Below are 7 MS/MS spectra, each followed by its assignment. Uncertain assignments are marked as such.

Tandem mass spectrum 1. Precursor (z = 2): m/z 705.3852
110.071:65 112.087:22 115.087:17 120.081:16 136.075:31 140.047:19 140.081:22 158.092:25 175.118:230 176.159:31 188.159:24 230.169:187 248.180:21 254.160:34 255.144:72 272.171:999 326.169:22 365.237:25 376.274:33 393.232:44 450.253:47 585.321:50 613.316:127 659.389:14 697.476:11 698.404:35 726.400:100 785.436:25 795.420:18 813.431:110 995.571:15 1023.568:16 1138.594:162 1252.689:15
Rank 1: (tmt)-YGYLSPIDPR
How sure: almost certain
Not ruled out: none found
Mods: a TMT 6/10/11-plex tag on the N-terminus | Elemental formula: C63[13C]4H101N14[15N]O18 | Error: +0.3 ppm | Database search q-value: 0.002 | Observed mass: 1408.756 Da
Interpreted peaks: imm(R-17) at 112.09, imm(Y) at 136.08, y1-17 at 158.09, y1 at 175.12, cleaved tag at 230.17, y2-18 at 254.16, y2-17 at 255.14, y2 at 272.17, internal PID at 326.17, a1 at 365.24, b1 at 393.23, b2 at 450.25, a3 at 585.32, b3 at 613.32, a4 at 698.40, b4 at 726.40, a5 at 785.44, b5-18 at 795.42, b5 at 813.43, a7 at 995.57, b7 at 1023.57, b8 at 1138.59

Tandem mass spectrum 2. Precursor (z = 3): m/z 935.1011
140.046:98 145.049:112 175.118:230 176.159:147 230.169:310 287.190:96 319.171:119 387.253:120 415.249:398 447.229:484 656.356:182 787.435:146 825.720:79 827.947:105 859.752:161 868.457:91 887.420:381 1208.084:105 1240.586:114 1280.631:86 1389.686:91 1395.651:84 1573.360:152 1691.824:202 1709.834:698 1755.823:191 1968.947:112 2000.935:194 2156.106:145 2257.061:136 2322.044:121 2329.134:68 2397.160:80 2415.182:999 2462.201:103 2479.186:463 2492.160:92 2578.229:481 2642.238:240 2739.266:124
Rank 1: unidentified
Observed mass: 2802.281 Da

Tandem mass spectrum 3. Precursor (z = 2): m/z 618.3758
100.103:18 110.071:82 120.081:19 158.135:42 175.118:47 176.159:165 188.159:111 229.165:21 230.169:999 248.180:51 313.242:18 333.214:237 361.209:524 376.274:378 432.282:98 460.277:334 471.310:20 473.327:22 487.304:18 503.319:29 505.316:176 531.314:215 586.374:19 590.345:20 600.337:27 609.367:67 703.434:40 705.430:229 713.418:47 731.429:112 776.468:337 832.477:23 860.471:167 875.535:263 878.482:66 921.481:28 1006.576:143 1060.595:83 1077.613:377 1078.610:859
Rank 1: (tmt)-MVASLEK(tmt)
How sure: more likely than not
Not ruled out: none found
Observed mass: 1234.737 Da
Interpreted peaks: cleaved tag at 230.17, a1 at 333.21, b1 at 361.21, y1 at 376.27, a2 at 432.28, b2 at 460.28, y2-18 at 487.30, a3 at 503.32, y2 at 505.32, b3 at 531.31, b4-18 at 600.34, parent-18^2 at 609.37, a5 at 703.43, y4 at 705.43, b5-18 at 713.42, b5 at 731.43, y5 at 776.47, a6 at 832.48, b6 at 860.47, y6 at 875.54

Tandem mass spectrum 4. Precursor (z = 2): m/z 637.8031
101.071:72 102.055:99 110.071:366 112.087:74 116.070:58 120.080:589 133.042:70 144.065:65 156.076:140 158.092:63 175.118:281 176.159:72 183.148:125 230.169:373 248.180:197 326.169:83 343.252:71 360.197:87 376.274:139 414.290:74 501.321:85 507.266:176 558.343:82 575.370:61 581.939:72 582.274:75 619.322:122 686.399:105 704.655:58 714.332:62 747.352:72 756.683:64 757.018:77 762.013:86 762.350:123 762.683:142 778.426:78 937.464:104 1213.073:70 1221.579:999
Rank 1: no peptide assigned
Observed mass: 1273.592 Da

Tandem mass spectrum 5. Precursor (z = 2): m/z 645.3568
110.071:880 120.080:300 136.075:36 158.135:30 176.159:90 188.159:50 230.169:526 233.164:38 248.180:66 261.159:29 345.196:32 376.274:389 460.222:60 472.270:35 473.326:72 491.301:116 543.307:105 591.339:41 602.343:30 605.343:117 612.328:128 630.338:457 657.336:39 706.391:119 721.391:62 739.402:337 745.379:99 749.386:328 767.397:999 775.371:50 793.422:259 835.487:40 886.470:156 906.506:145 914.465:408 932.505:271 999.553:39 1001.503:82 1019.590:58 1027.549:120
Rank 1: no peptide assigned
Observed mass: 1288.699 Da

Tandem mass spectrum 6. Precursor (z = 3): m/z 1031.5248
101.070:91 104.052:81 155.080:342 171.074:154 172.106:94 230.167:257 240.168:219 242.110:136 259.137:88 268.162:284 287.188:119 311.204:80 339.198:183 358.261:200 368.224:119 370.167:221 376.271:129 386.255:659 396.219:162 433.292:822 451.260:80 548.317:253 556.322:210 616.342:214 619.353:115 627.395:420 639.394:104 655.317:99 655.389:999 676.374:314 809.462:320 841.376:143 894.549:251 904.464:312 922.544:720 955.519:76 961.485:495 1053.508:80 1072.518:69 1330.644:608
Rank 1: (tmt)-GVP(ox)GVPGIPGLAGM(ox)QGEPGAQGPMGADGK(tmt)
How sure: more likely than not
Not ruled out: (tmt)-GVP(ox)GVPGIPGLAGMQGEP(ox)GAQGPMGADGK(tmt) (less likely)
Observed mass: 3091.553 Da
Interpreted peaks (best match): imm(Q) at 101.07, imm(M) at 104.05, internal PG at 155.08, internal P(ox)G at 171.07, cleaved tag at 230.17, internal PGI at 268.16, b1 at 287.19, internal PGLA at 339.20, a2 at 358.26, y1 at 376.27, b2 at 386.26, internal PGLAG at 396.22, y2 at 433.29, y3 at 548.32, b4 at 556.32, y4 at 619.35, a5 at 627.40, b5 at 655.39, y5 at 676.37, b7 at 809.46, a8 at 894.55, y7 at 904.46, b8 at 922.54, y8 at 961.49, y9-17 at 1072.52

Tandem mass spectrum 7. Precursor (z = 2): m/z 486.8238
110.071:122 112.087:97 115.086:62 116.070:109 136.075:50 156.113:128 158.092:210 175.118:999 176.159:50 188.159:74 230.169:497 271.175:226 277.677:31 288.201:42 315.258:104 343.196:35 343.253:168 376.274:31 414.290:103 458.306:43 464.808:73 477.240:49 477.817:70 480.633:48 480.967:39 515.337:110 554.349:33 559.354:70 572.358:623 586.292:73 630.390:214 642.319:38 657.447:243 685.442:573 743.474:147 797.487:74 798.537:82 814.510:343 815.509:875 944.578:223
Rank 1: (tmt)-LATGILR
How sure: highly likely
Not ruled out: none found
Mods: a TMT 6/10/11-plex tag on the N-terminus | Elemental formula: C41[13C]4H82N11[15N]O11 | Error: -0.0 ppm | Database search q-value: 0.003 | Observed mass: 971.633 Da
Interpreted peaks: imm(R-17) at 112.09, y1-17 at 158.09, y1 at 175.12, cleaved tag at 230.17, y2-17 at 271.18, y2 at 288.20, a1 at 315.26, internal ATGI at 343.20, b1 at 343.25, b2 at 414.29, y4 at 458.31, parent-18^2 at 477.82, b3 at 515.34, b4-18 at 554.35, y5 at 559.35, b4 at 572.36, y6 at 630.39, a5 at 657.45, b5 at 685.44

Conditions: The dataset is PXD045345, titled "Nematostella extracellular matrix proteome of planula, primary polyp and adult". Sample: Nematostella vectensis. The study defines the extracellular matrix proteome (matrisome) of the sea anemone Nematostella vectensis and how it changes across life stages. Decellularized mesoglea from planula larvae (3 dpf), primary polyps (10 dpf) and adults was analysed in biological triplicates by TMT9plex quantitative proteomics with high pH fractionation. Enzymatic digestion was performed using trypsin. Instrument: Q Exactive.